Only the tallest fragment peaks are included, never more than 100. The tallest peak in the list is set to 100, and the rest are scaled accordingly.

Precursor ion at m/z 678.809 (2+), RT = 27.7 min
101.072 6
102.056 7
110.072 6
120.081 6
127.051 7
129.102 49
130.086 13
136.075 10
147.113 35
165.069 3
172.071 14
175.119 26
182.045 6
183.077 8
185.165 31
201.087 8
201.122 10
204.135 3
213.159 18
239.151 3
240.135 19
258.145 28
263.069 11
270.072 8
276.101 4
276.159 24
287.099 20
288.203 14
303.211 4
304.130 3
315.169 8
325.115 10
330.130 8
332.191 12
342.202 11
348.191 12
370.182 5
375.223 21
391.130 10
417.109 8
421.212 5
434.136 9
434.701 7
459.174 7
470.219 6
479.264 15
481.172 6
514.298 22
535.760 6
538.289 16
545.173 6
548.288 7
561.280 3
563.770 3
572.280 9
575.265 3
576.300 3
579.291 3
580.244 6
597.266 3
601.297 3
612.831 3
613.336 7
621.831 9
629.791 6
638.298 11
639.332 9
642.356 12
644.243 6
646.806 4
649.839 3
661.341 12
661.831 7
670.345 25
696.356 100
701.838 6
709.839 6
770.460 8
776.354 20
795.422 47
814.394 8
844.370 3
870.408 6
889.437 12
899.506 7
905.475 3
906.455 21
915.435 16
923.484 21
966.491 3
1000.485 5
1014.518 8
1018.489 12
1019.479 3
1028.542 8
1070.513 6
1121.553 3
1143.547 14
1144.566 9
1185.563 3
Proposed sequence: GNDM[Oxidation]QVGTYVEK
Probability: 99%
Chemical formula: C56H89N15O22S | Share of listed intensity explained: 46% | Bonds covered: 10 of 11 | Neutral mass: 1355.603 Da
Labelled peaks:
mz,ion
101.072,imm Q
102.056,imm E
129.102,y1-H2O
130.086,y1-NH3
136.075,imm Y
147.113,y1
172.071,b2
258.145,y2-H2O
270.072,b3-NH3
276.159,y2
287.099,b3
375.223,y3
391.130,int. DM[Oxidation]Q
417.109,b4-NH3
434.136,b4
535.760,y9 2+
538.289,y4
545.173,b5-NH3
597.266,b6-CH4SO
639.332,y5
644.243,b6-NH3
646.806,prec-CH4SO 2+
696.356,y6
795.422,y7
905.475,y8-H2O
906.455,y8-NH3
923.484,y8
1070.513,y9
1121.553,y10-CH4SO
1185.563,y10

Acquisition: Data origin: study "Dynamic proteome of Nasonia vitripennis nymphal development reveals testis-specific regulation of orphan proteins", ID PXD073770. In terms of species, the sample is from Nasonia vitripennis. Peptides were generated by digestion with trypsin. MS used: Q Exactive HF.